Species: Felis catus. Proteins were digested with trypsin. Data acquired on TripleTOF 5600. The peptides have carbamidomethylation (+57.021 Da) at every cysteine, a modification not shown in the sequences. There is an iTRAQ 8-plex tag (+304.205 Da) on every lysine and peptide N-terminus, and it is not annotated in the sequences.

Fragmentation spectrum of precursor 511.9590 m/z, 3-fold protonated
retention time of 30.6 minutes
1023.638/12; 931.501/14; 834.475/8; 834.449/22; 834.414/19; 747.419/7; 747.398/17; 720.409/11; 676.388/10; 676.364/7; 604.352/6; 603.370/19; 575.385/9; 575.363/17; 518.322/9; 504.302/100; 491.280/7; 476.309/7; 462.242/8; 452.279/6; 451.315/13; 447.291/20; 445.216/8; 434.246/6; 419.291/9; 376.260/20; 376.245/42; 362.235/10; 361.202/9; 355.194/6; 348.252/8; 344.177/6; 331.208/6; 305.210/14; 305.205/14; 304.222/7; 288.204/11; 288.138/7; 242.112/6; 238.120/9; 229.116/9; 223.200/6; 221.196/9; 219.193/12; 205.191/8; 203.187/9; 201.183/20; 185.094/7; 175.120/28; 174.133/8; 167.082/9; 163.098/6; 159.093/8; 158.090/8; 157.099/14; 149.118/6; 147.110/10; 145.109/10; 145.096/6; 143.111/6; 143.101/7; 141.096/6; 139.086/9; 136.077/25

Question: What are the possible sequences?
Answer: AAGVPSATITWR
Estimated confidence: high

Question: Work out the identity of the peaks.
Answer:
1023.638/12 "?"; 931.501/14 "y8"; 834.475/8 "?"; 834.449/22 "y7"; 834.414/19 "?"; 747.419/7 "y6"; 747.398/17 "?"; 720.409/11 "?"; 676.388/10 "y5"; 676.364/7 "?"; 604.352/6 "?"; 603.370/19 "b4"; 575.385/9 "a4"; 575.363/17 "?"; 518.322/9 "?"; 504.302/100 "b3"; 491.280/7 "?"; 476.309/7 "a3"; 462.242/8 "y3"; 452.279/6 "?"; 451.315/13 "?"; 447.291/20 "b2"; 445.216/8 "y3-NH3"; 434.246/6 "?"; 419.291/9 "a2"; 376.260/20 "?"; 376.245/42 "b1"; 362.235/10 "?"; 361.202/9 "y2"; 355.194/6 "?"; 348.252/8 "a1"; 344.177/6 "y2-NH3"; 331.208/6 "?"; 305.210/14 "?"; 305.205/14 "?"; 304.222/7 "?"; 288.204/11 "?"; 288.138/7 "?"; 242.112/6 "?"; 238.120/9 "?"; 229.116/9 "?"; 223.200/6 "?"; 221.196/9 "?"; 219.193/12 "?"; 205.191/8 "?"; 203.187/9 "?"; 201.183/20 "?"; 185.094/7 "PS internal"; 175.120/28 "y1"; 174.133/8 "?"; 167.082/9 "PS-H2O internal"; 163.098/6 "?"; 159.093/8 "imm W"; 158.090/8 "y1-NH3"; 157.099/14 "GV internal"; 149.118/6 "?"; 147.110/10 "?"; 145.109/10 "?"; 145.096/6 "?"; 143.111/6 "?"; 143.101/7 "?"; 141.096/6 "?"; 139.086/9 "?"; 136.077/25 "?"

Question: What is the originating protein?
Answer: Heparan sulfate proteoglycan 2 (HSPG2, A0ABI8AJX6), residues 1996 to 2007.